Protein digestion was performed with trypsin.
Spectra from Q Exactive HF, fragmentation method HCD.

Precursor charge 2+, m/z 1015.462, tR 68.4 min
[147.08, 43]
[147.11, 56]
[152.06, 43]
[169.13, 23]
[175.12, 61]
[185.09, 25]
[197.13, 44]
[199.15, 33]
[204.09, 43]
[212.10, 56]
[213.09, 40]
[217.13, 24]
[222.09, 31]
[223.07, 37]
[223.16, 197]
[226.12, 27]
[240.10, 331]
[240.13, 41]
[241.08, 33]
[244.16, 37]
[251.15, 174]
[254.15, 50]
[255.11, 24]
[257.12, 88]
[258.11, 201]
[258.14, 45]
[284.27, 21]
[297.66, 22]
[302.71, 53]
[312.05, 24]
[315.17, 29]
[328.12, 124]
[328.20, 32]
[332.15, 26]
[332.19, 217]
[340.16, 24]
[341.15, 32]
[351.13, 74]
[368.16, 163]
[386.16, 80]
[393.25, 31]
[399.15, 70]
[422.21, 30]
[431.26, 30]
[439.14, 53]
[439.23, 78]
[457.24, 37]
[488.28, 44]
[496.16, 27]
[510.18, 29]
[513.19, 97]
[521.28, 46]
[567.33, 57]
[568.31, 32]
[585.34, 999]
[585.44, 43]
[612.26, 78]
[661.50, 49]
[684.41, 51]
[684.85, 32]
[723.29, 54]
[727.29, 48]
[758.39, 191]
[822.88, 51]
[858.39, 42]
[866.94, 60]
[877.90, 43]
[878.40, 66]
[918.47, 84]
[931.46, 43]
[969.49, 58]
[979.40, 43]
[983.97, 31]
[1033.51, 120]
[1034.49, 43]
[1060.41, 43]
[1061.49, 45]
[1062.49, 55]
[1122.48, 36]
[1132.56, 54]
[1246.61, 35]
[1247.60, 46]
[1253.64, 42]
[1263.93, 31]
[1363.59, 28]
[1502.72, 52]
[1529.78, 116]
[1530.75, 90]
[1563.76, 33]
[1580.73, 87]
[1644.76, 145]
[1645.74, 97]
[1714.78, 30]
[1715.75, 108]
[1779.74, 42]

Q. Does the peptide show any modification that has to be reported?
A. Yep: oxidation on M12.

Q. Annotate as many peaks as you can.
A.
585.34 → y6
240.10 → b2-H2O
332.19 → y3
258.11 → b2
368.16 → b3-H2O
1644.76 → y16
328.12 → internal PDD
1033.51 → y10
513.19 → internal PDDAN
257.12 → internal QQ
918.47 → y9
386.16 → b3
439.23 → internal PGVGQ
612.26 → internal PDDANV
399.15 → internal PDDA
878.40 → y17-NH3²⁺
147.11 → y1
1132.56 → y11
684.41 → y7
822.88 → y16²⁺
254.15 → internal VPG
258.14 → y2-NH3
488.28 → y5
197.13 → internal VP
979.40 → b9-H2O
877.90 → y17-H2O²⁺
213.09 → internal PD
1246.61 → y12
241.08 → b2-NH3
568.31 → y6-NH3
431.26 → y4
315.17 → y3-NH3
226.12 → internal QP
185.09 → internal PD-CO
169.13 → internal VP-CO

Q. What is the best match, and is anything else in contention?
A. EQQPDDANVDSM[Oxidation]VPGVGQK
Match confidence: 99%

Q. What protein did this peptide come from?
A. MTTase N-terminal domain-containing protein (CELE_Y92H12BL.4, Q9BKW0, Caenorhabditis elegans), residues 31 to 49.

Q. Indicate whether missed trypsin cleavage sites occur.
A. None present.